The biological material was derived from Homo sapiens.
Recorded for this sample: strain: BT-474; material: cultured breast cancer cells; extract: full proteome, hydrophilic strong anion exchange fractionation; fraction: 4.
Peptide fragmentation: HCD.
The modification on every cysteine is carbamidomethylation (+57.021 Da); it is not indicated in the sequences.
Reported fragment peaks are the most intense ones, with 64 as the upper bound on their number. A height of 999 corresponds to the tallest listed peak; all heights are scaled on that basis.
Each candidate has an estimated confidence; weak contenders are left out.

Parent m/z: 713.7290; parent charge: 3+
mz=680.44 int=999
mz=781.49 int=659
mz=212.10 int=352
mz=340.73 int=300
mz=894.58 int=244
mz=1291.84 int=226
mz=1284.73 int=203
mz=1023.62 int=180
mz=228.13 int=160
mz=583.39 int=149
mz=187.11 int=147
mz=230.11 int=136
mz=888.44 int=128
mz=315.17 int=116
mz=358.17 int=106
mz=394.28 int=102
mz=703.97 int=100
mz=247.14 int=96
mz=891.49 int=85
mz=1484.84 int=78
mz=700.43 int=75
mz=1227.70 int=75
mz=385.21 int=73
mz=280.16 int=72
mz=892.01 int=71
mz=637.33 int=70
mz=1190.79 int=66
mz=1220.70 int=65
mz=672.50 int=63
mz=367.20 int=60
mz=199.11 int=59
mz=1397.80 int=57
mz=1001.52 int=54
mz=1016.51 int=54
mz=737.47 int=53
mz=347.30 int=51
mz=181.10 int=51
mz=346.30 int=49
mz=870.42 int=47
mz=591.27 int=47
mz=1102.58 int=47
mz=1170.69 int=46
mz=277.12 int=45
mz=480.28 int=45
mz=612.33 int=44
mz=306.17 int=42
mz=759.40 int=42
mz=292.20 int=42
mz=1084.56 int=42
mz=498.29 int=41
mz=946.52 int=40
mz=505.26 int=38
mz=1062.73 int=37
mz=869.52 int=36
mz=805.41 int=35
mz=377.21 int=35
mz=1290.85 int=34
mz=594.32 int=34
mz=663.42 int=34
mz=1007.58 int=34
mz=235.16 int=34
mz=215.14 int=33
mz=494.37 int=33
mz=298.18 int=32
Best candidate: [Carbamyl]-SVQPTVSLGGFEITPPVVLR [0.99]
Elemental formula: C97H159N25O29; Calculated mass: 2138.1736 Da; Error: -3.9 ppm; Explained intensity: 68%; Bond coverage: 11 of 19; Protein's organism: Homo sapiens; Neutral mass: 2138.165 Da; Residues whose order the peaks leave open: S1-V2, P4-V6, S7-L8, P16-R20
Assignments:
y6 680.44
y7 781.49
b2-H2O 212.10
y6++ 340.73
y8 894.58
y12 1284.73
y9 1023.62
internal-VQ 228.13
y5 583.39
internal-VS 187.11
b2 230.11
internal-SLGG 315.17
b3 358.17
y14 1484.84
y11 1227.70
internal-PTVS 385.21
internal-PTV-H2O 280.16
b6-H2O 637.33
internal-PT 199.11
internal-PT-H2O 181.10
y10 1170.69
internal-FE 277.12
y5++ 292.20
internal-PTVSL 498.29
y6-NH3 663.42
y4-NH3++ 235.16
internal-IT 215.14
internal-PTV 298.18